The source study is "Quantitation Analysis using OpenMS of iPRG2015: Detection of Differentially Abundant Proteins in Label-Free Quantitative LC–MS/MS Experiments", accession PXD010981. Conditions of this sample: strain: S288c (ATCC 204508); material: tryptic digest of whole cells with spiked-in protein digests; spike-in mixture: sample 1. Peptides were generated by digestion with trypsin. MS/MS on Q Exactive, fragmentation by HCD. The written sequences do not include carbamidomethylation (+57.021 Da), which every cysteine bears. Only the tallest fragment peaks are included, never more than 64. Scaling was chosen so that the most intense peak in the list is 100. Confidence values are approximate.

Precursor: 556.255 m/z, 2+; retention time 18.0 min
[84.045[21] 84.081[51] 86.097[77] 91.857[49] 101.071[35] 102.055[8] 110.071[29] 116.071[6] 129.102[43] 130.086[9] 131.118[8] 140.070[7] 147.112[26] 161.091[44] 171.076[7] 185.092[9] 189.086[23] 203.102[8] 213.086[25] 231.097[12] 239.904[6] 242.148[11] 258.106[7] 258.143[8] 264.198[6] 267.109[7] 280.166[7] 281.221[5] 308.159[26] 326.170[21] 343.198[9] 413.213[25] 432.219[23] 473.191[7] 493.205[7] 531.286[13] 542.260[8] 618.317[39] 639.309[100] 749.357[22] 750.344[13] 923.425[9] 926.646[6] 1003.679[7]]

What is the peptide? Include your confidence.
TSSSMSVGNNK
Match confidence: 99%

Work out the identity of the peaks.
84.081,imm(K-NH3)
129.102,y1-H2O
130.086,y1-NH3
147.112,y1
161.091,a2
171.076,b2-H2O
189.086,b2
258.106,b3-H2O
432.219,y4
531.286,y5
618.317,y6
749.357,y7
923.425,y9

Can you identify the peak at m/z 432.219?
Ion: y4. m/z: 432.219. Corresponds to the last 4 residues (GNNK), charge 1+.